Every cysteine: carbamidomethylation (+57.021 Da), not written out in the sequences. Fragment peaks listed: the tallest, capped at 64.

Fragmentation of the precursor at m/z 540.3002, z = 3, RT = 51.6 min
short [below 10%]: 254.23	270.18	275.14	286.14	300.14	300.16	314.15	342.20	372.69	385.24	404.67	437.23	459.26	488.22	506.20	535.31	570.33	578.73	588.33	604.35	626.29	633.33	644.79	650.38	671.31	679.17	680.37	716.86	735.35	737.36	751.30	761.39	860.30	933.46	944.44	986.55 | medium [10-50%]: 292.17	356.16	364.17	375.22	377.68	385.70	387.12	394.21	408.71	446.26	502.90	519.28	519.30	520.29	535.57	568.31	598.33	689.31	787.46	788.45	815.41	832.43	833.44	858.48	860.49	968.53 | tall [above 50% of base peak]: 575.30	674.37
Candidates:
1. YKLNNQAIVEAVEK (99%)
Calculated mass: 1617.8726 Da; Precursor mass error: +3.8 ppm; Matched intensity: 44%; Bond coverage: 8 of 13; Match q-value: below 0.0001; Organism: Flavobacterium johnsoniae; Order not shown by the fragments: Y1-K2, L3-N5, V12-K14
Ion assignments:
375.22 → y(3)
446.26 → y(4)
575.30 → y(5)
674.37 → y(6)
787.46 → y(7)
858.48 → y(8)
986.55 → y(9)
292.17 → b(2)
633.33 → b(5)
761.39 → b(6)
832.43 → b(7)
968.53 → y(9)-H2O
275.14 → b(2)-NH3
372.69 → b(6)-NH3++
815.41 → b(7)-NH3
314.15 → internal NQA
342.20 → internal IVE

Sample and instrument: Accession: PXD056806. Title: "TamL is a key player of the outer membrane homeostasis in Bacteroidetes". Species sampled: Flavobacterium johnsoniae. The sample: medium: CYE medium. The protein sample was treated with trypsin for digestion. Recorded on timsTOF Pro.